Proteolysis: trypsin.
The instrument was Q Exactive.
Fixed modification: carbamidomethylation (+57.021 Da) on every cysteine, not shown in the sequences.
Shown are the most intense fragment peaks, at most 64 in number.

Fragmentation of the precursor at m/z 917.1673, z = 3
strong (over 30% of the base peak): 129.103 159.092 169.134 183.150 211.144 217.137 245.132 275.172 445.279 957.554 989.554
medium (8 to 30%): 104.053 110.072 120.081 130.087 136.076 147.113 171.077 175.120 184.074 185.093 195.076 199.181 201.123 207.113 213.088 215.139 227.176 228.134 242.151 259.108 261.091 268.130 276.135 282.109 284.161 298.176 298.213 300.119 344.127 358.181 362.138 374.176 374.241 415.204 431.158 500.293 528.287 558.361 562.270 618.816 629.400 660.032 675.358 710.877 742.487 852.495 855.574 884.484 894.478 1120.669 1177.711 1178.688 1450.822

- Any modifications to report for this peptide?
  Yes, it carries oxidation on M10.

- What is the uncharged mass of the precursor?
  That works out to 2748.480 Da: (m/z − 1.00728) × 3.

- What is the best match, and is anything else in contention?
  LMETSPIPIM(ox)GICLGHQLLALAVGAK
Posterior probability: 0.99

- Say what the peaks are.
  immonium M: 104.053
immonium H: 110.072
y1-H2O: 129.103
y1-NH3: 130.087
y1: 147.113
y2-NH3: 201.123
a2: 217.137
internal AVG: 228.134
b2: 245.132
y3: 275.172
internal SPI: 298.176
internal LLA: 298.213
internal MET-H2O: 344.127
internal PIM(ox): 358.181
internal MET: 362.138
b3: 374.176
y4: 374.241
internal PIM(ox)G: 415.204
y5: 445.279
internal PIM(ox)GI: 528.287
y6: 558.361
y7: 629.400
y8: 742.487
y9: 855.574
y17++: 884.484
y19-CH4SO++: 957.554
y19++: 989.554
y12: 1177.711
y14: 1450.822

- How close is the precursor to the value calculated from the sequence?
  Using the theoretical m/z of 917.1653, one obtains an error of +2.2 ppm.

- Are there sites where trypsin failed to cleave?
  The peptide contains none.

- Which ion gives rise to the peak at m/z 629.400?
  It is y7 at m/z 629.400: the last 7 residues (ALAVGAK), charge 1+.